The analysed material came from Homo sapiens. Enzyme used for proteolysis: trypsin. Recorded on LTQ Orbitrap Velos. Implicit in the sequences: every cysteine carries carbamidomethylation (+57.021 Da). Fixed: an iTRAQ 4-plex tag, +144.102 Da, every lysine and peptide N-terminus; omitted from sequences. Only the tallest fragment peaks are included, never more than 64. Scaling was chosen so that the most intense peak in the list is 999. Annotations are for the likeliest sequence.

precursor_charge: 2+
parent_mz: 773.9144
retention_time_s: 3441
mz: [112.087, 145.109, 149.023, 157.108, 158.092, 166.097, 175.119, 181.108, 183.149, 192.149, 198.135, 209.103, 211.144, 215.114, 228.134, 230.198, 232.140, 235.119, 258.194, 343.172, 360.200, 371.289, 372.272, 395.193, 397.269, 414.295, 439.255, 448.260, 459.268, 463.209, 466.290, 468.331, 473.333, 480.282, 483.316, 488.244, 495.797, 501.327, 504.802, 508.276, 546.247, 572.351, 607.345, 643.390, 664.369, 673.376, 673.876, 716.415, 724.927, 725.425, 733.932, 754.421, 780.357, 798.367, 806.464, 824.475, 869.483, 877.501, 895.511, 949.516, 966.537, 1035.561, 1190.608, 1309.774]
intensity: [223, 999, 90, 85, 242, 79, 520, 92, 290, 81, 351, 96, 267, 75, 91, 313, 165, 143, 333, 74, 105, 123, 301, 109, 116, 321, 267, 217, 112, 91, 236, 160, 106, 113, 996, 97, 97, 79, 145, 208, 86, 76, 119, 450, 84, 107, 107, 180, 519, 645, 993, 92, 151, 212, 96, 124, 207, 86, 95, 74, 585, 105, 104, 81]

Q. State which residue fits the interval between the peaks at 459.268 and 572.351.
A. It works out to 113.083, which fits leucine or isoleucine (L/I) (residue mass 113.084).

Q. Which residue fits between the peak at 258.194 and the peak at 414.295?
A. The gap amounts to 156.101; the matching residue is arginine (R) at residue mass 156.101.

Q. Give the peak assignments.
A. 112.087 [R-NH3 immonium], 145.109 [cleaved tag], 157.108 [y1-H2O], 158.092 [y1-NH3], 175.119 [y1], 215.114 [y2-NH3], 228.134 [internal VQ], 230.198 [a1], 232.140 [y2], 258.194 [b1], 343.172 [y3-NH3], 360.200 [y3], 395.193 [internal PPEA], 397.269 [b2-NH3], 414.295 [b2], 439.255 [b7-H3PO4^2], 459.268 [y4], 483.316 [b3-H3PO4], 488.244 [b7^2], 495.797 [b8-H3PO4^2], 508.276 [internal PPEAL], 572.351 [y5], 607.345 [internal PPEALV], 643.390 [y6], 724.927 [precursor-H3PO4^2], 725.425 [precursor-H3PO4^2 isotope], 754.421 [y7-H2O], 806.464 [b6-H3PO4], 869.483 [y8], 877.501 [b7-H3PO4], 949.516 [y9-NH3], 966.537 [y9], 1035.561 [y10-H3PO4]

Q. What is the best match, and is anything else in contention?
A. LRS[+79.9663]PPEALVQGR - 99%

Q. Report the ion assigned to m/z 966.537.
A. The peak at m/z 966.537 is y9: the last 9 residues (PPEALVQGR), charge 1+.